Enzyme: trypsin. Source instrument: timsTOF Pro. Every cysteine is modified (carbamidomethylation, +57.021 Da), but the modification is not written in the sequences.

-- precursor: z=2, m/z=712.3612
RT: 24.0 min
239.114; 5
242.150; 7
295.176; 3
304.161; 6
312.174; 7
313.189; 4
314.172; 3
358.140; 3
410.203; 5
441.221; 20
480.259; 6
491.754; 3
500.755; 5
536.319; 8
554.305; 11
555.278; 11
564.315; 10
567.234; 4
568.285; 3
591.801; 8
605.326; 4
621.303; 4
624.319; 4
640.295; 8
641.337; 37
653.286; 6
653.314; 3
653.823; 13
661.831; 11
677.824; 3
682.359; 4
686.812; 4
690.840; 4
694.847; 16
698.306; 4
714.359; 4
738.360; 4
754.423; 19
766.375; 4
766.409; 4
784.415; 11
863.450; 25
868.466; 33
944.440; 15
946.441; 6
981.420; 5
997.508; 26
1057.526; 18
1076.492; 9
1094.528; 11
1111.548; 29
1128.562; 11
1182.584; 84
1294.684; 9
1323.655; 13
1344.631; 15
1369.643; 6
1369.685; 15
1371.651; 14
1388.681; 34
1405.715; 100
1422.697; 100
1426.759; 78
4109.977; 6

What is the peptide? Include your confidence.
THGAICVMLEHR 0.90

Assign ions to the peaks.
1111.548	y9-NH3
441.221	y3
1057.526	y8
944.440	y7
784.415	y6
554.305	y4
661.831	y11 2+
1128.562	y9
1094.528	b10-H2O
640.295	b6
312.174	y2
480.259	b5
239.114	b2
766.409	y6-H2O
653.314	y11-NH3 2+

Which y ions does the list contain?
y2, y3, y4, y6, y7, y8, y9 and y11.